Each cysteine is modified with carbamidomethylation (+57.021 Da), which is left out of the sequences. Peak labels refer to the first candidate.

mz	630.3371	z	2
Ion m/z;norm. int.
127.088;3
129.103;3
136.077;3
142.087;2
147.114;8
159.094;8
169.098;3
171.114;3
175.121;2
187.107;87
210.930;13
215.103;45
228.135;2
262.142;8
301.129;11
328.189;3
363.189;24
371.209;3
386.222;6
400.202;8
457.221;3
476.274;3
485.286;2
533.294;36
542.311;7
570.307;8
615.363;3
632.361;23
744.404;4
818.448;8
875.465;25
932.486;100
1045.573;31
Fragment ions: 147.11 y1 +K | 262.14 y2 +D | 363.19 y3 +T | 476.27 y4 +I | 533.29 y5 +G | 632.36 y6 +V | 818.45 y7 +W | 875.47 y8 +G | 932.49 y9 +G | 1045.57 y10 +I | 215.10 b2 +DV | 328.19 b3 +I | 129.10 y1-H2O | 187.11 a2 | 171.11 int(IG) | 228.14 int(IGG) | 301.13 int(GGW) | 400.20 int(GGWV) | 159.09 Imm-W
Match: DVIGGWVGITDK, near certain, 99%
Chemical formula: C57H90N14O18 | Precursor error: +3.1 ppm | Intensity explained: 88% | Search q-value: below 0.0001 | From protein: Membrane protein insertase YidC (yidC, Q576U0) | Location: 274-285 | Protein's organism: Brucella abortus | Order taken from the database: D1-V2

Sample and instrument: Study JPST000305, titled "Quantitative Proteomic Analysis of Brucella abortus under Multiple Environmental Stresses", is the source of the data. This sample is of Brucella abortus origin. Proteins were proteolysed with trypsin. The measurements were made on Q Exactive.